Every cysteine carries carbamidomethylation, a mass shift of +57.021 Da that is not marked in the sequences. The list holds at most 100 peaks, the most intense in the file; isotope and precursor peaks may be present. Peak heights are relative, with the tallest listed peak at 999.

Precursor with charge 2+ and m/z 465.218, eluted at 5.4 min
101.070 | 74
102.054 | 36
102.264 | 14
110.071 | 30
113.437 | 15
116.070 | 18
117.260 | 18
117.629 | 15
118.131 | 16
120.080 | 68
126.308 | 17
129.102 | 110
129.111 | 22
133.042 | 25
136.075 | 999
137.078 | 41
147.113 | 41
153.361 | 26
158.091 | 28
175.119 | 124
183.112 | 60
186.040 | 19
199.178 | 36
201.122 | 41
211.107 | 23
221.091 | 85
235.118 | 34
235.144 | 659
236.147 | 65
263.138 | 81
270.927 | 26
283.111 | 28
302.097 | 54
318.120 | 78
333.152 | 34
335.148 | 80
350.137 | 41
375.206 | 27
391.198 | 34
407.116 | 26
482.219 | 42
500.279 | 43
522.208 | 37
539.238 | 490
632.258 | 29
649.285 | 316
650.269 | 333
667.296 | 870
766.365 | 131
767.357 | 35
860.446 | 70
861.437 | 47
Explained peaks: 175.119 -> y1, 335.148 -> y2, 482.219 -> y3, 539.238 -> y4, 667.296 -> y5, 766.365 -> y6, 263.138 -> b2, 391.198 -> b3, 158.091 -> y1-NH3, 318.120 -> y2-NH3, 522.208 -> y4-NH3, 650.269 -> y5-NH3, 235.144 -> a2, 333.152 -> QGF internal, 101.070 -> Q immonium, 120.080 -> F immonium, 133.042 -> C(cam) immonium, 136.075 -> Y immonium, 137.078 -> Y immonium iso1, 236.147 -> a2 iso1
Proposed peptide: YVQGFCR - 99%
PTMs: only the fixed ones; Molecular formula: C41H60N12O11S; Backbone bonds with an ion: 6 of 6; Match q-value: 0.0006; Order not fixed by the main ion series: none

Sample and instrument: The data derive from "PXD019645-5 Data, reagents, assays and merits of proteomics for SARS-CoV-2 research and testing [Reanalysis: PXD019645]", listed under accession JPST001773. Digestion of the proteins employed trypsin. These spectra were measured on Orbitrap Fusion Lumos.